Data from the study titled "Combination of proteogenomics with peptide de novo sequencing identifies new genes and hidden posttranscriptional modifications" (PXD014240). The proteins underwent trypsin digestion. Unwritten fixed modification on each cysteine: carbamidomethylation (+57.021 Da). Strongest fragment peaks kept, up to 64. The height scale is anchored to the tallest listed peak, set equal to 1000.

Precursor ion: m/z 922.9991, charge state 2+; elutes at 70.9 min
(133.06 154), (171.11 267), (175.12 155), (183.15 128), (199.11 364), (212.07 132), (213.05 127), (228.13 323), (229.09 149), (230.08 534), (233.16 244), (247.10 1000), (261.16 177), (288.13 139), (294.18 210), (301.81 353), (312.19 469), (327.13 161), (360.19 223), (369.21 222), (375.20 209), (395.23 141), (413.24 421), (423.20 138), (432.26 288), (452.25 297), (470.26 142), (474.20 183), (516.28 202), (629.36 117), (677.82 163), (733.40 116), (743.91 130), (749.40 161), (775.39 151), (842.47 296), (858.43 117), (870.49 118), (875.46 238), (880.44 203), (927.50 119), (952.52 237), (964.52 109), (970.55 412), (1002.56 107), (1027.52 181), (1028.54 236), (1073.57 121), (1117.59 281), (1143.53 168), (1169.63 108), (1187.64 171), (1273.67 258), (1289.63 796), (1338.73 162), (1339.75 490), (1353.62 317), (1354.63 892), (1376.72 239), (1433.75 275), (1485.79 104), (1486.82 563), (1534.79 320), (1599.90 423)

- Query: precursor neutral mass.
  1843.984 Da, the result of (m/z minus 1.00728) times 2.

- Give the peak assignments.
  y(1) +N = 133.06, y(2) +N = 247.10, y(3) +I = 360.19, y(8) = 875.46, b(2) +TP = 199.11, b(3) +I = 312.19, b(4) +T = 413.24, b(5) +G = 470.26, b(8) +PFK = 842.47, b(9) +Q = 970.55, b(13) = 1338.73, b(14) +F = 1485.79, y(2)-H2O = 229.09, y(2)-NH3 = 230.08, y(8)-NH3 = 858.43, b(3)-H2O = 294.18, b(4)-H2O = 395.23, b(5)-H2O = 452.25, b(9)-H2O = 952.52, a(2) = 171.11, int. PITG = 369.21, int. FIN = 375.20, int. PTGLF = 516.28, int. PTGLFI = 629.36

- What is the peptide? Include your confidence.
  TPITGPFKQPTGLFINN
Match confidence: confident, 99%

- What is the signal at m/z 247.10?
  m/z 247.10 represents y(2), namely the last 2 residues (NN), charge 1+.

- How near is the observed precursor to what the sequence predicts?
  The error is +0.2 ppm, given a calculated m/z of 922.9989.